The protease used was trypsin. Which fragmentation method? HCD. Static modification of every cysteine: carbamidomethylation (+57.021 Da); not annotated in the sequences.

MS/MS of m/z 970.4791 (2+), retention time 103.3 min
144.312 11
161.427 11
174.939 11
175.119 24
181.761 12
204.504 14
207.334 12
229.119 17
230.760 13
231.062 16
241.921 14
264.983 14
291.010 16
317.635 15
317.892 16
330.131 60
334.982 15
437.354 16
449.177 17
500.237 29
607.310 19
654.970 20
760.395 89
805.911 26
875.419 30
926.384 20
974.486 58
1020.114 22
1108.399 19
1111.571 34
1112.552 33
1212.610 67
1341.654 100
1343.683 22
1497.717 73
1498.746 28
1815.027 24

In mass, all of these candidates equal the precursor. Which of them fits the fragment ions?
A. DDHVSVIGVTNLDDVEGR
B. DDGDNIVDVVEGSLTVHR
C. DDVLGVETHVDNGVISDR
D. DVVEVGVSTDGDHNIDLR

Option C, DDVLGVETHVDNGVISDR. b and y ions matched to peaks: 2 for A, 2 for B, 12 for C and 3 for D.

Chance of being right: 0.90
Identified fragments: y1 = 175.119, y7 = 760.395, y8 = 875.419, y9 = 974.486, y10 = 1111.571, y11 = 1212.610, y12 = 1341.654, y14 = 1497.717, y15++ = 805.911, b2 = 231.062, b3 = 330.131, b5 = 500.237, int(VE) = 229.119